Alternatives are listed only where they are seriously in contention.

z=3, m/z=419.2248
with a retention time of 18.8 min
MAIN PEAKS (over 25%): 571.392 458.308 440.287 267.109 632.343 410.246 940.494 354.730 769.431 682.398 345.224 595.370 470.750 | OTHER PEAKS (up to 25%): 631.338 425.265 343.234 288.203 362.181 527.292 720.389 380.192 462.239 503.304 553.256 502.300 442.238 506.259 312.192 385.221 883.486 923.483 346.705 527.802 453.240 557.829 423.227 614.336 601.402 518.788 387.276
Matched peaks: 288.203 (y2), 385.221 (y7 2+), 425.265 (y3), 442.238 (y8 2+), 462.239 (y9-NH3 2+), 470.750 (y9 2+), 527.292 (y10 2+), 595.370 (y5), 682.398 (y6), 769.431 (y7), 940.494 (y9)
Leading candidate: MALGNSSGLHLR
How sure: 99%
Also possible: -
PTMs: none
Formula: C52H90N18O16S
Monoisotopic mass: 1254.6503 Da
Precursor error: +1.8 ppm
Share of listed intensity explained: 27%
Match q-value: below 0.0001
Protein: Lipoprotein (MXAN_6225, Q1CZ17)
Protein positions: 269-280
Species: Myxococcus xanthus
Neutral mass: 1254.653 Da
Order not fixed by the main ion series: M1-A2, G8-L9, L11-R12

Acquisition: Organism(s): Myxococcus xanthus. Sample details: material: cells; treatment: biotin 100 µM and cephalexin 35 µg/ml; time: 4 h; medium: 1% CTT liquid medium; extract: streptavidin enrichment of biotinylated proteins, on-bead tryptic digest. Protease used: trypsin. The fragmentation method was HCD, and the measurements were made on Orbitrap Exploris 480.